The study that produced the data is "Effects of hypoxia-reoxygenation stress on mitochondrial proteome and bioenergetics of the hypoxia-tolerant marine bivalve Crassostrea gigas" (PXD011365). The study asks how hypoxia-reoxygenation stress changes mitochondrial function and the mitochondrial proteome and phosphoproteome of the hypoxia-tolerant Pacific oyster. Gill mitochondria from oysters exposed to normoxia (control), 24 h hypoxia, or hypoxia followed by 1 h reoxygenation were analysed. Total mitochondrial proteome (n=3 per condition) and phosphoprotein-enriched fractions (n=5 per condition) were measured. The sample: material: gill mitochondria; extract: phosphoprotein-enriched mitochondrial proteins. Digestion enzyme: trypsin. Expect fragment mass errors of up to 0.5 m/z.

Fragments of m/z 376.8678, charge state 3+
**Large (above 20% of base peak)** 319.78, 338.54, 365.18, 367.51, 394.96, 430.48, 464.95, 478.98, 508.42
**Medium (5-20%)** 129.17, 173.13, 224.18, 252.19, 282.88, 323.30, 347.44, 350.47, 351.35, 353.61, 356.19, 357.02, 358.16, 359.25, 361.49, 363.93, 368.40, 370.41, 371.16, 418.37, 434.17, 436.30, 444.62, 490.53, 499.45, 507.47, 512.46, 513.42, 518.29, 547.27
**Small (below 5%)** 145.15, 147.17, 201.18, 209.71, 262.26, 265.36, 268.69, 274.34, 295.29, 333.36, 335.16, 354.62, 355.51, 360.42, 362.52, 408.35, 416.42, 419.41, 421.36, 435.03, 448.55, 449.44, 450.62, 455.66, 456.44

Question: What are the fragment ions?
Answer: y1+ at 147.17, y2+ at 262.26, y3+ at 361.49, y4+ at 418.37, y5+ at 547.27, y6++ at 338.54, y7++ at 394.96, y8++ at 430.48, y9++ at 478.98, y9+++ at 319.78, y10++ at 507.47, b2+ at 173.13, b7++ at 356.19, b4-H2O+ at 323.30, b5-H2O+ at 436.30, b6-H2O++ at 282.88, b7-H2O++ at 347.44, y4+ 13C at 419.41

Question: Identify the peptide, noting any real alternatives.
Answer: DGPALKEGVDK, 99%

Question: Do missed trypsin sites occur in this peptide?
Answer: 1, on the C-terminal side of K6.

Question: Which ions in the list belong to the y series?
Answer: y1, y2, y3, y4, y5, y6, y7, y8, y9 and y10.

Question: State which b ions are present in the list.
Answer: b2 and b7.